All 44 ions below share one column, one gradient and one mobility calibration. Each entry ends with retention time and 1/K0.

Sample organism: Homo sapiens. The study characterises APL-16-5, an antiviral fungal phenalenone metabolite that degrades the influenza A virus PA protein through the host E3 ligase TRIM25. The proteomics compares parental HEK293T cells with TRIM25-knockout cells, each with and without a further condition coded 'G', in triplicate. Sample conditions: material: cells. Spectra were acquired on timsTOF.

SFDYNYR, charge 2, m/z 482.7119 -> 1/K0 0.836, RT 25.9 min
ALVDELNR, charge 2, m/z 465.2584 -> 1/K0 0.827, RT 30.8 min
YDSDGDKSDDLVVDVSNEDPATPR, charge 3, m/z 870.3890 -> 1/K0 0.987, RT 43.9 min
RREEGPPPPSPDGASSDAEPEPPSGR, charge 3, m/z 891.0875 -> 1/K0 0.977, RT 16.9 min
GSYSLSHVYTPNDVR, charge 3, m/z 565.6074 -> 1/K0 0.842, RT 34.3 min
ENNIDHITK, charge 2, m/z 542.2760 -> 1/K0 0.863, RT 9.8 min
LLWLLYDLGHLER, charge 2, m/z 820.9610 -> 1/K0 1.162, RT 86.7 min
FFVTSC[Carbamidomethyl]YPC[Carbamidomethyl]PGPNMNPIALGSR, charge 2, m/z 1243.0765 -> 1/K0 1.291, RT 74.8 min
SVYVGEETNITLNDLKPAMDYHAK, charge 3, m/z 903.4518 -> 1/K0 1.058, RT 57.5 min
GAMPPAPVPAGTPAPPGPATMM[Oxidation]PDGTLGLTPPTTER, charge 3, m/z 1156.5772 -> 1/K0 1.111, RT 71.2 min
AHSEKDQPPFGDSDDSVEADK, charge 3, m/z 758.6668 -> 1/K0 0.903, RT 18.4 min
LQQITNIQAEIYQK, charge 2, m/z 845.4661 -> 1/K0 1.112, RT 50.8 min
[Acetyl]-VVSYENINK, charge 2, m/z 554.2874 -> 1/K0 0.877, RT 36.4 min
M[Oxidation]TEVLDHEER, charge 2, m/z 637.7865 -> 1/K0 0.971, RT 10.0 min
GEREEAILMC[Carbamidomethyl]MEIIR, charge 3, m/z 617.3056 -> 1/K0 0.902, RT 66.6 min
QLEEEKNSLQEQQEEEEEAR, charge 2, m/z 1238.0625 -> 1/K0 1.278, RT 19.6 min
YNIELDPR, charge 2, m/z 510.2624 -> 1/K0 0.867, RT 37.2 min
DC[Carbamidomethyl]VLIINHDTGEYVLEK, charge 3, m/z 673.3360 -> 1/K0 0.877, RT 53.4 min
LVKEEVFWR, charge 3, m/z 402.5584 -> 1/K0 0.775, RT 39.7 min
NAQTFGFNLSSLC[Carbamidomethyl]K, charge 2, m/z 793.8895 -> 1/K0 1.058, RT 66.1 min
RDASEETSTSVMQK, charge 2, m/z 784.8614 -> 1/K0 1.048, RT 9.6 min
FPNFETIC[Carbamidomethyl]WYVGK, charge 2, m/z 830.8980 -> 1/K0 1.068, RT 80.9 min
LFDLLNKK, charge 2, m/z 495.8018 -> 1/K0 0.860, RT 43.7 min
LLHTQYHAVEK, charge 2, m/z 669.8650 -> 1/K0 0.997, RT 10.1 min
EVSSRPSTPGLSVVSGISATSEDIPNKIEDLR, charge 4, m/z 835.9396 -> 1/K0 1.069, RT 67.3 min
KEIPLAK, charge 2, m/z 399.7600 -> 1/K0 0.817, RT 10.7 min
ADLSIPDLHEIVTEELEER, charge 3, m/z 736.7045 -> 1/K0 0.917, RT 81.7 min
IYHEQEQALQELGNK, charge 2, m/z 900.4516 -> 1/K0 1.127, RT 30.9 min
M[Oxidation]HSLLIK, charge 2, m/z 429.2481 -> 1/K0 0.807, RT 16.7 min
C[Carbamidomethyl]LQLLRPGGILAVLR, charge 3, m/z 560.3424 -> 1/K0 0.876, RT 79.3 min
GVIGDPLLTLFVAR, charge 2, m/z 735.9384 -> 1/K0 1.009, RT 89.6 min
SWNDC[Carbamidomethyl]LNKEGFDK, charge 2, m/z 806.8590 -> 1/K0 1.064, RT 34.3 min
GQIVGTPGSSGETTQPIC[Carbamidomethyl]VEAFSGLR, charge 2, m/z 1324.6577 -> 1/K0 1.338, RT 67.9 min
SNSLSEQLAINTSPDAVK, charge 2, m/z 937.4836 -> 1/K0 1.137, RT 46.8 min
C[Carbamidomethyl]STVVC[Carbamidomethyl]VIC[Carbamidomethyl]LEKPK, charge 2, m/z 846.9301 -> 1/K0 1.148, RT 44.8 min
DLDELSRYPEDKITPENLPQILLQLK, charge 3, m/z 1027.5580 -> 1/K0 1.117, RT 85.0 min
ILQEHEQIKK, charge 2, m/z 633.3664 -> 1/K0 0.962, RT 7.7 min
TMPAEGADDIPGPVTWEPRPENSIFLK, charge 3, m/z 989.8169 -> 1/K0 1.018, RT 73.3 min
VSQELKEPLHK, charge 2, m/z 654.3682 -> 1/K0 0.974, RT 11.2 min
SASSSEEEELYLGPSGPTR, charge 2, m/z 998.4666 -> 1/K0 1.151, RT 42.0 min
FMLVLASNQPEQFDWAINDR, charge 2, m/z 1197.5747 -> 1/K0 1.311, RT 83.6 min
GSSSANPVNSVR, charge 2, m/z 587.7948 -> 1/K0 0.889, RT 12.5 min
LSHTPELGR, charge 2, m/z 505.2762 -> 1/K0 0.845, RT 12.4 min
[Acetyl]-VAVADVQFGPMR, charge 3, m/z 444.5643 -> 1/K0 0.780, RT 10.3 min